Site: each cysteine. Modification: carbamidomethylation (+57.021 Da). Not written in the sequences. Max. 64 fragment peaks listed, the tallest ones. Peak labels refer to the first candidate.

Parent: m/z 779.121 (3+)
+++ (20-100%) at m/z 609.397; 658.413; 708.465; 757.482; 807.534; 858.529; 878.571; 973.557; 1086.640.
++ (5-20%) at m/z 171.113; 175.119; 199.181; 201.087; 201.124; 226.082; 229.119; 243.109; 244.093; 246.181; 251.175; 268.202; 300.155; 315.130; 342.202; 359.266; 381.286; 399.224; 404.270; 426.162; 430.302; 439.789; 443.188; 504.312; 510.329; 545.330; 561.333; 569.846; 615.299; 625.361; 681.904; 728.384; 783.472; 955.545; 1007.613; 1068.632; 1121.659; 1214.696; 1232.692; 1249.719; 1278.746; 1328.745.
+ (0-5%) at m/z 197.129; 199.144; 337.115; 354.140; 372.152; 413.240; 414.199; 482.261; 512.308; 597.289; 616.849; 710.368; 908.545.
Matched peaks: y2 +VK at 246.181; y3 +I at 359.266; y4 +A at 430.302; y5 +D at 545.330; y6 +L at 658.413; y7 +V at 757.482; y8 +T at 858.529; y9 +D at 973.557; y10 +L at 1086.640; y11 +Q at 1214.696; y12 +N at 1328.745; b2 +(+26.02)-IK at 268.202; b3 +I at 381.286; b4 +E at 510.329; b5 +V at 609.397; b6 +V at 708.465; b7 +V at 807.534; b7++ at 404.270; b8 +A at 878.571; b8++ at 439.789; b9 +E at 1007.613; b9++ at 504.312; b10 +N at 1121.659; b10++ at 561.333; b11 +Q at 1249.719; b11++ at 625.361; b12++ +L at 681.904; y9-H2O at 955.545; y10-H2O at 1068.632; b2-NH3 at 251.175; b11-NH3 at 1232.692; b11-NH3++ at 616.849; VA internal at 171.113; VV internal at 199.144; AE internal at 201.087; TV internal at 201.124; EN-H2O internal at 226.082; EV internal at 229.119; NQ internal at 243.109; EN internal at 244.093; VAE internal at 300.155; AEN internal at 315.130; IEV internal at 342.202; ENQ-H2O internal at 354.140; ENQ internal at 372.152; VVAE internal at 399.224; LDAI internal at 413.240; VAEN internal at 414.199; AENQ internal at 443.188
Leading candidate: (+26.02)-IKIEVVVAENQLDTVLDAIVK
Conf.: low, 60%
Precursor neutral mass: 2334.341 Da

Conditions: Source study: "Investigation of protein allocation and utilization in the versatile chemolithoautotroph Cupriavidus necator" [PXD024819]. The biological source of the sample is Cupriavidus necator H16. Sample conditions: strain: H16 (DSM 428); genome: GCA_000009285.2; material: whole cells; setting: chemostat steady state; medium: minimal medium, ammonium limitation (fructose carbon source); dilution rate: 0.25 per hour. Proteolysis: trypsin. Mass spectrometer Q Exactive HF, fragmentation HCD.